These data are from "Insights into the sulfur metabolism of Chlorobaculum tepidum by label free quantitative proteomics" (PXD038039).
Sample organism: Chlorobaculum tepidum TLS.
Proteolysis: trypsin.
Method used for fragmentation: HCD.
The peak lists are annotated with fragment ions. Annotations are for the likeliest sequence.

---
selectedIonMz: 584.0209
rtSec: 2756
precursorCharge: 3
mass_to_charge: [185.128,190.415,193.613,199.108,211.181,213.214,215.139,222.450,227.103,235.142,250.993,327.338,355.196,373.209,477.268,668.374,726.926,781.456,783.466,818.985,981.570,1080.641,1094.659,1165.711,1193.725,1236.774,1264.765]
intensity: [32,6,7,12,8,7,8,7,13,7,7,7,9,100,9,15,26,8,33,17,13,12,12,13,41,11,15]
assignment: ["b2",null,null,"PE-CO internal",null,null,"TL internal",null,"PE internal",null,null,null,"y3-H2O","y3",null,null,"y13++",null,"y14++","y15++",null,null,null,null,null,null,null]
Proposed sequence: IALSVRPDLVTLVPEK
Reliability: 0.90
Modifications: none; Chemical formula: C80H140N20O23; Calculated mass: 1749.0400 Da; Precursor mass error: +0.5 ppm; Matched intensity: 55%; Bond coverage: 4 of 15; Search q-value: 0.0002; Protein: Pyridoxine 5'-phosphate synthase (pdxJ, Q8KFJ5); Position in protein: 79-94; Residues whose order the peaks leave open: S4-V13, P14-K16